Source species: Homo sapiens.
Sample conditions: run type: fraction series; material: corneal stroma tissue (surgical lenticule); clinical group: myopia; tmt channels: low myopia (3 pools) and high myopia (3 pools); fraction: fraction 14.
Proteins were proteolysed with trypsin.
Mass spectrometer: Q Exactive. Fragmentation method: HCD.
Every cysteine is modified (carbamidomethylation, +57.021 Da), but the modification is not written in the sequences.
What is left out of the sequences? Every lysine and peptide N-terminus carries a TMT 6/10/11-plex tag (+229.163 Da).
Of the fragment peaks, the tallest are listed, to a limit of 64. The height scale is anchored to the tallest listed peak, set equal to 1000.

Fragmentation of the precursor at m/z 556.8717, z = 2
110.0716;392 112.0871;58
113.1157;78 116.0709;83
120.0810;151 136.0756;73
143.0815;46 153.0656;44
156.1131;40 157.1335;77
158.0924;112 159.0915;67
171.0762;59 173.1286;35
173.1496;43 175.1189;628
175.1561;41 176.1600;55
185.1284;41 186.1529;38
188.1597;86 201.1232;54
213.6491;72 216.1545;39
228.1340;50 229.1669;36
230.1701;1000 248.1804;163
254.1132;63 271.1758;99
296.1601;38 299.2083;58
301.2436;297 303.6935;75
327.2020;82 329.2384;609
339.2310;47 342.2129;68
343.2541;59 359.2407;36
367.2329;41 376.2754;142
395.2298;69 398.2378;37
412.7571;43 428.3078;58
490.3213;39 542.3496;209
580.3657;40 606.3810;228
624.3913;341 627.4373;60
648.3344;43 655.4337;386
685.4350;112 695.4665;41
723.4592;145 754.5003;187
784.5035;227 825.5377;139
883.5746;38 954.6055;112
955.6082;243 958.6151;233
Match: VVGGLVALR
Chance of being right: 99%
Other possibilities: n/a
Monoisotopic mass: 1111.7280 Da
Share of listed intensity explained: 53%
Backbone bonds with an ion: 7 of 8
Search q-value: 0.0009
Protein: Coagulation factor XII (F12, P00748)
Residues: 373-381
Matched peaks:
m/z 112.0871: immonium R-NH3
m/z 158.0924: y1-NH3
m/z 175.1189: y1
m/z 228.1340: int(GGL)
m/z 230.1701: intact tag
m/z 271.1758: y2-NH3
m/z 301.2436: a1
m/z 327.2020: int(VGGL)
m/z 329.2384: b1
m/z 342.2129: y3-NH3
m/z 359.2407: y3
m/z 428.3078: b2
m/z 542.3496: b4
m/z 627.4373: a5
m/z 655.4337: b5
m/z 685.4350: y7
m/z 754.5003: b6
m/z 784.5035: y8
m/z 825.5377: b7